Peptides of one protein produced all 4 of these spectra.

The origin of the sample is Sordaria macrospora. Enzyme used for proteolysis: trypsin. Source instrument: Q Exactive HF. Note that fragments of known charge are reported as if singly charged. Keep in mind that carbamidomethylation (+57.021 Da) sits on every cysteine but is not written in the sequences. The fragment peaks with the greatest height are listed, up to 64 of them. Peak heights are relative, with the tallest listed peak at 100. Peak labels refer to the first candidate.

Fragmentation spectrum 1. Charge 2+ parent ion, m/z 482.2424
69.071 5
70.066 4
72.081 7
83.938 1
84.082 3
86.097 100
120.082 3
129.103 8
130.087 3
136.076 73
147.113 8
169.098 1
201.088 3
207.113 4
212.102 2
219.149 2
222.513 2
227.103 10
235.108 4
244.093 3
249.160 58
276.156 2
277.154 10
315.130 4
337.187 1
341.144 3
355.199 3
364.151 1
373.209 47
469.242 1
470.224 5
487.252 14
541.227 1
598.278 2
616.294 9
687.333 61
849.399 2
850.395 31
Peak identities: imm P = 70.07; imm K-17 = 84.08; imm L/I = 86.10; y1-18 = 129.10; y1-17 = 130.09; imm Y = 136.08; y1 = 147.11; int. AE = 201.09; int. YA-28 = 207.11; int. NP = 212.10; int. PE = 227.10; int. YA = 235.11; int. EN = 244.09; a2 = 249.16; y2 = 276.16; b2 = 277.15; int. AEN = 315.13; int. ENP = 341.14; y3-18 = 355.20; int. YAE = 364.15; y3 = 373.21; y4-18 = 469.24; y4-17 = 470.22; y4 = 487.25; y5-18 = 598.28; y5 = 616.29; y6 = 687.33; y7 = 850.40
Match: IYAENPEK 0.99

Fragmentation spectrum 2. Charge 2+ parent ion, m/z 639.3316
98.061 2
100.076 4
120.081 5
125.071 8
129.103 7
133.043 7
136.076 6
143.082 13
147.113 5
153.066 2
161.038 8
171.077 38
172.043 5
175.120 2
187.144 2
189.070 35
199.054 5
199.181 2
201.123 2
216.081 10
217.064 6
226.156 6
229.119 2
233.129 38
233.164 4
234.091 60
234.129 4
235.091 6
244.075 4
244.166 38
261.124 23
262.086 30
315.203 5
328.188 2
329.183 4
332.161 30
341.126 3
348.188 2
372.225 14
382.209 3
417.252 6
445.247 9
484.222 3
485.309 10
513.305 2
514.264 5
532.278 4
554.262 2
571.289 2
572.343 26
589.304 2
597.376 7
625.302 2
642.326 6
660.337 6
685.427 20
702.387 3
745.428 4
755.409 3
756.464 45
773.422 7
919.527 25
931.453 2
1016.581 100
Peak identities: y1-18 = 129.10; a1 = 133.04; imm Y = 136.08; y1 = 147.11; int. IS = 201.12; y2-18 = 226.16; int. PY-28 = 233.13; a2 = 234.09; b2-18 = 244.08; y2 = 244.17; int. PY = 261.12; b2 = 262.09; y3 = 315.20; int. SLGA = 329.18; int. PYA = 332.16; b3-18 = 341.13; y4 = 372.23; int. PYAI = 445.25; y5 = 485.31; int. PYAIS = 532.28; y6 = 572.34; y7 = 685.43; y8 = 756.46; y9 = 919.53; y10 = 1016.58
Match: CTPYAISLGAPK 0.99

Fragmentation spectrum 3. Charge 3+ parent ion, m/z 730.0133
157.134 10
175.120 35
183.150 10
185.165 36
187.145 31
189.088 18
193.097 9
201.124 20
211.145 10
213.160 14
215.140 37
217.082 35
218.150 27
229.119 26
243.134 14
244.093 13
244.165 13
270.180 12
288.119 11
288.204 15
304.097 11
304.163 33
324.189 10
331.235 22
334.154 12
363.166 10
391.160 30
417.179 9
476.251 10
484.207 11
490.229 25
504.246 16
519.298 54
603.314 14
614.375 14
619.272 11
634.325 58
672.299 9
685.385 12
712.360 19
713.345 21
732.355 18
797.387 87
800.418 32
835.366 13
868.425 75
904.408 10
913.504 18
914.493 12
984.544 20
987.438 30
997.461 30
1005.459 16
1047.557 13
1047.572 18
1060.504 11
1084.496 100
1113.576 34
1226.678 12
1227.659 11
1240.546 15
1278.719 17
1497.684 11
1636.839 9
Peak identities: int. DT-28 = 189.09; a2 = 201.12; int. DT = 217.08; y2 = 218.15; b2 = 229.12; int. DAG = 244.09; int. SEA = 288.12; int. DGM = 304.10; y3 = 331.24; int. DAGF = 391.16; int. DGMI = 417.18; a5 = 476.25; y9-18^2 = 490.23; b5 = 504.25; y5 = 519.30; b6 = 603.31; y6 = 634.33; b7 = 732.36; y7 = 797.39; y8 = 868.43; b9 = 904.41; b10-18 = 987.44; y9 = 997.46; b10 = 1005.46; y10 = 1084.50
Match: IDAGFVEGDTVSEAYDGMIAK 0.99

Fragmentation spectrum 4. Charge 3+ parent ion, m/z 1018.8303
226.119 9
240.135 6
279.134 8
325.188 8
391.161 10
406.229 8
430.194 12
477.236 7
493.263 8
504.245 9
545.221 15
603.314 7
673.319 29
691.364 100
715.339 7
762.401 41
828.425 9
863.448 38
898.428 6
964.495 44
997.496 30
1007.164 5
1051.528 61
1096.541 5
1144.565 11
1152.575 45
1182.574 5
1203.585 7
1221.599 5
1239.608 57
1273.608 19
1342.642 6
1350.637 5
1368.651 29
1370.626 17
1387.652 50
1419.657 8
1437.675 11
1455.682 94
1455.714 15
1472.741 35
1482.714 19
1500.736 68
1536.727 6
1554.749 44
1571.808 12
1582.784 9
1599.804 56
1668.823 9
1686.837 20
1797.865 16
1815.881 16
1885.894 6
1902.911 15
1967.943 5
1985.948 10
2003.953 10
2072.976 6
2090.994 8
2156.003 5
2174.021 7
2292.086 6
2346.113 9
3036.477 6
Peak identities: int. PQ = 226.12; b2-18 = 240.14; int. PQV = 325.19; int. FEN = 391.16; y4 = 406.23; b4 = 430.19; y5 = 493.26; int. QVFE = 504.25; b5 = 545.22; b6 = 673.32; y7 = 691.36; int. PQVFEN = 715.34; y8 = 762.40; y9 = 863.45; b8 = 898.43; y10 = 964.50; b9 = 997.50; y11 = 1051.53; b10 = 1144.57; y12 = 1152.58; b22^2 = 1182.57; y13-18 = 1221.60; y13 = 1239.61; b11 = 1273.61; y14-18 = 1350.64; y14 = 1368.65; b12-17 = 1370.63; b12 = 1387.65; y15-18 = 1437.68; y15 = 1455.68; a13 = 1472.74; b13-18 = 1482.71; b13 = 1500.74; y16 = 1554.75; a14 = 1571.81; b14-17 = 1582.78; b14 = 1599.80; b15-18 = 1668.82; b15 = 1686.84; b16-18 = 1797.87; b16 = 1815.88; b17-17 = 1885.89; b17 = 1902.91; b18-18 = 1985.95; b18 = 2003.95; b19-18 = 2072.98; b19 = 2090.99; b20-18 = 2174.02; b22-18 = 2346.11
Match: KEGDDKPQVFENIVSESTSTTAPTSSATK 0.99

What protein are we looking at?
Uncharacterized protein (SMACR_01282, A0A8S8ZXI4).

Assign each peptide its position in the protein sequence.
CTPYAISLGAPK (95-106), IYAENPEK (394-401), IDAGFVEGDTVSEAYDGMIAK (424-444), KEGDDKPQVFENIVSESTSTTAPTSSATK (585-613).

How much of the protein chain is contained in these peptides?
Together they cover 70 out of 743 residues (9%).